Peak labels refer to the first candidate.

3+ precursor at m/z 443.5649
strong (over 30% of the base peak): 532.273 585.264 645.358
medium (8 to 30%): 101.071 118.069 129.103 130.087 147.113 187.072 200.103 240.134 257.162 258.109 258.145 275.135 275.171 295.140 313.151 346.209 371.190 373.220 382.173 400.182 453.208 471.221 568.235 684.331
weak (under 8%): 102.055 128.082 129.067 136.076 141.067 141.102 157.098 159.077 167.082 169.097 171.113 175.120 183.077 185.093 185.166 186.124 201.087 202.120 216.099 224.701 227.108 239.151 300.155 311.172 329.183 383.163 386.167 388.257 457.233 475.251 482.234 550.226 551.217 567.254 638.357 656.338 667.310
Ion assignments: 147.113 (y1); 275.171 (y2); 346.209 (y3); 475.251 (y4); 532.273 (y5); 645.358 (y6); 185.093 (b2); 313.151 (b3); 400.182 (b4); 471.221 (b5); 585.264 (b6); 684.331 (b7); 129.103 (y1-H2O); 130.087 (y1-NH3); 257.162 (y2-H2O); 258.145 (y2-NH3); 329.183 (y3-NH3); 167.082 (b2-H2O); 295.140 (b3-H2O); 382.173 (b4-H2O); 453.208 (b5-H2O); 567.254 (b6-H2O); 568.235 (b6-NH3); 667.310 (b7-NH3); 157.098 (a2); 656.338 (a7); 141.067 (int(SA-H2O)); 159.077 (int(SA)); 171.113 (int(LG)); 183.077 (int(EA-H2O)); 187.072 (int(GE)); 200.103 (int(AQ)); 201.087 (int(EA)); 216.099 (int(SQ)); 258.109 (int(GEA)); 300.155 (int(LGE)); 371.190 (int(LGEA)); 386.167 (int(GEAQ)); 101.071 (immonium Q); 102.055 (immonium E)
Potential peptides: {"PSQSANVLGEAQK": "high, 99%"}
Calculated monoisotopic mass: 1327.6732 Da | Precursor error: -0.2 ppm | Intensity explained: 82% | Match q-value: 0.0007 | Source protein: Immunoglobulin G-binding protein A (spa, P38507) | Protein positions: 72-84 | Observed mass: 1327.673 Da | Termini: one end was not made by the enzyme

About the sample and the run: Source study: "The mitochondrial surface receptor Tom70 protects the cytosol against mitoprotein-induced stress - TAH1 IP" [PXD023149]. Species sampled: Saccharomyces cerevisiae. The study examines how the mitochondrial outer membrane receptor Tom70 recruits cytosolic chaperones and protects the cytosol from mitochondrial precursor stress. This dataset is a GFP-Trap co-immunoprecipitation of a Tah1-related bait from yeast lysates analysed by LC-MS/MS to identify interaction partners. Sample conditions: material: cell lysate; extract: GFP-Trap immunoprecipitate. The digest was prepared with trypsin. Note that the instrument was Q Exactive HF. These are deconvoluted peaks, so an ion of higher charge, the precursor included, can appear at its 1+ m/z.